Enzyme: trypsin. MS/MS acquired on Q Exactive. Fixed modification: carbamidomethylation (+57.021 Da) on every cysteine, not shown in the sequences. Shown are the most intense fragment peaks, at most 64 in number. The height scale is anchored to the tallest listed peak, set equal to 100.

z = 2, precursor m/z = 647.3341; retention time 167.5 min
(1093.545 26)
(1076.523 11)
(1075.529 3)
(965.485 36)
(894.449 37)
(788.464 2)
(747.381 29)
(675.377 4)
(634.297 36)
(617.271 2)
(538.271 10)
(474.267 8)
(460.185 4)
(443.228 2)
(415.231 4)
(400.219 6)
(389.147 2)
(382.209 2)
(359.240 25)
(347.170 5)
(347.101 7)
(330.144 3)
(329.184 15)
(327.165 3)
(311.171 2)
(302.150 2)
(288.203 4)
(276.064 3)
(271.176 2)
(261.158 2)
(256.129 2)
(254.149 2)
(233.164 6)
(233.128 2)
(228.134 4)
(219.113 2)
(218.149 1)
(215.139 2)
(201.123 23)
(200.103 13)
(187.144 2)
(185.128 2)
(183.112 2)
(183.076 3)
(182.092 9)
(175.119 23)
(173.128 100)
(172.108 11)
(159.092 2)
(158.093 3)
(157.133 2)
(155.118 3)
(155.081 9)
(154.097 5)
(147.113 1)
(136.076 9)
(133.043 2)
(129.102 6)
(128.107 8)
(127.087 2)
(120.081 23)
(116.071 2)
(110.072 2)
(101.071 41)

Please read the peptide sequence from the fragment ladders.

Precursor m/z 647.3341, charge 2+, neutral mass 1292.654 Da.

Beginning at water plus a proton (19.018), read the y ions from the C-terminus:
y1 175.119: +156.101 = R
y2 288.203: +113.084 = L/I
y3 359.240: +71.037 = A
y4 474.267: +115.027 = D
y5 634.297: +160.030 = C(+57.02)
y6 747.381: +113.084 = L/I
y7 894.449: +147.068 = F
y8 965.485: +71.036 = A
y9 1093.545: +128.060 = Q
Subtracting the last y ion from MH+: 200.12 = maybe L/I + S, or T + V; order not shown

b series (read from the N-terminus; start 1.007, a proton):
b2 201.123: +200.116 = maybe L/I + S, or T + V; order not shown
b3 329.184: +128.061 = Q
b4 400.219: +71.035 = A

Together the steps give {200.116}QAFLCDALR, with each open stretch written as its mass. I and L are not distinguished.

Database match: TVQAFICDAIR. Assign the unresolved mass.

200.116: TV, 200.116 by calculation
Its calculated mass is 1292.655 Da, and the precursor gives 1292.654.

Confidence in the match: firm, 99%
Assignments: 175.119 [y1]; 288.203 [y2]; 359.240 [y3]; 474.267 [y4]; 634.297 [y5]; 747.381 [y6]; 894.449 [y7]; 965.485 [y8]; 1093.545 [y9]; 201.123 [b2]; 329.184 [b3]; 400.219 [b4]; 158.093 [y1-NH3]; 271.176 [y2-NH3]; 617.271 [y5-NH3]; 1075.529 [y9-H2O]; 1076.523 [y9-NH3]; 538.271 [y9-H2O 2+]; 183.112 [b2-H2O]; 311.171 [b3-H2O]; 382.209 [b4-H2O]; 173.128 [a2]; 157.133 [internal AI-CO]; 172.108 [internal QA-CO]; 185.128 [internal AI]; 200.103 [internal QA]; 219.113 [internal AF]; 228.134 [internal VQ]; 233.164 [internal FI-CO]; 261.158 [internal FI]; 276.064 [internal CD]; 347.101 [internal CDA]; 347.170 [internal QAF]; 389.147 [internal ICD]; 460.185 [internal ICDA]; 101.071 [Q immonium]; 120.081 [F immonium]; 133.043 [C(cam) immonium]